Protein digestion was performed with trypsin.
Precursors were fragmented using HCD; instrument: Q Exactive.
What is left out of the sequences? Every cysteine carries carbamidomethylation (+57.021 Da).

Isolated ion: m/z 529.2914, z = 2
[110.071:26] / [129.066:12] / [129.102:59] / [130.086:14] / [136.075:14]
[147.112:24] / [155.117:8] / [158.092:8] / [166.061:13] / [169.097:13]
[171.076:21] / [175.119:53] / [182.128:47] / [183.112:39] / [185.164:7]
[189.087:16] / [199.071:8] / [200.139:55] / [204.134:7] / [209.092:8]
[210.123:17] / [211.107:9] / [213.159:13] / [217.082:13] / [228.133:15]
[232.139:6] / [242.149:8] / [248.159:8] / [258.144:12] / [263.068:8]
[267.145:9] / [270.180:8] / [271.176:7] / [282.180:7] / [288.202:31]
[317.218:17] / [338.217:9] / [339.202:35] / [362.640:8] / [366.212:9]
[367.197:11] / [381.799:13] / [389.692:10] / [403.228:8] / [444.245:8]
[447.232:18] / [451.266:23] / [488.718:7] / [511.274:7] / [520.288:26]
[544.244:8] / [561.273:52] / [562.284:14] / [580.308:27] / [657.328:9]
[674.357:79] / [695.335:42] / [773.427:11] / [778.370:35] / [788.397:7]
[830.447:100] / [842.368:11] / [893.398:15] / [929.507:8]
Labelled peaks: 175.119 y1 +R, 232.139 y2 +G, 447.232 y4 +SQ, 561.273 y5 +N, 674.357 y6 +L, 773.427 y7 +V, 830.447 y8 +G, 929.507 y9 +V, 228.133 b2 +QV, 158.092 y1-NH3, 544.244 y5-NH3, 657.328 y6-NH3, 210.123 b2-H2O, 211.107 b2-NH3, 267.145 b3-H2O, 366.212 b4-H2O, 367.197 b4-NH3, 200.139 a2, 520.288 prec-H2O++, 185.164 internal VL-CO, 213.159 internal VL, 270.180 internal GVL
Match: QVGVLNSQGR
ID confidence: 0.99
Next best: nothing close
Modified residues: none; Molecular formula: C43H76N16O15; Precursor error: +0.6 ppm; Explained intensity: 43%; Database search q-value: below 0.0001; Measured neutral mass: 1056.568 Da; Residues the ladder does not order: S7-Q8